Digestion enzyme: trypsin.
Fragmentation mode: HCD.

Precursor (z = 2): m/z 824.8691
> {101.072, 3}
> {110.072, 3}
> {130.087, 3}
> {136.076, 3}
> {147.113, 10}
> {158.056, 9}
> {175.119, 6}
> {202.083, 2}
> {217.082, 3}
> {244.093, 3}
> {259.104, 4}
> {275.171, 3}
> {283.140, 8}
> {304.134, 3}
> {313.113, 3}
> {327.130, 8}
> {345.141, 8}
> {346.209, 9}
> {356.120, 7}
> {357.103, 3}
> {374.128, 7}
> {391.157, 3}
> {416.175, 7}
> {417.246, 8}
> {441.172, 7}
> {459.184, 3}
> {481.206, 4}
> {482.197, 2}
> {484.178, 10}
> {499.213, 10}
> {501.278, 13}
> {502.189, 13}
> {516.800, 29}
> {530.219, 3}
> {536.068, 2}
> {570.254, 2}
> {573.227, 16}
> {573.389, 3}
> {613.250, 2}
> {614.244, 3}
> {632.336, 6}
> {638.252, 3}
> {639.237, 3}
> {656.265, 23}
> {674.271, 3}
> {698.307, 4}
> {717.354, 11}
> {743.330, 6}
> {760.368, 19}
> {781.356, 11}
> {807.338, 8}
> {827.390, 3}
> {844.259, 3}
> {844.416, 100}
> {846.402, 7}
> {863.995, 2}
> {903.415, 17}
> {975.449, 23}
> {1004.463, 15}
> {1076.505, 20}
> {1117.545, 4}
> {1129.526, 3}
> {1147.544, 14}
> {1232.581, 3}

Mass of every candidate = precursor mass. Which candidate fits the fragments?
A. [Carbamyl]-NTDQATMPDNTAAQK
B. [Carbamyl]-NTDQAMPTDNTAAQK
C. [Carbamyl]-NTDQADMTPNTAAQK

It is A, [Carbamyl]-NTDQATMPDNTAAQK.

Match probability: 0.99
Ions assigned:
* 147.113 = y1
* 275.171 = y2
* 346.209 = y3
* 417.246 = y4
* 632.336 = y6
* 844.416 = y8
* 975.449 = y9
* 1076.505 = y10
* 1147.544 = y11
* 158.056 = b1
* 259.104 = b2
* 374.128 = b3
* 502.189 = b4
* 573.227 = b5
* 674.271 = b6
* 130.087 = y1-NH3
* 827.390 = y8-NH3
* 1129.526 = y11-H2O
* 356.120 = b3-H2O
* 357.103 = b3-NH3
* 484.178 = b4-H2O
* 656.265 = b6-H2O
* 217.082 = internal-TD
* 244.093 = internal-DQ
* 304.134 = internal-ATM
* 327.130 = internal-PDN
* 345.141 = internal-TDQ
* 416.175 = internal-TDQA
* 499.213 = internal-PDNTA
* 570.254 = internal-PDNTAA
* 101.072 = immonium Q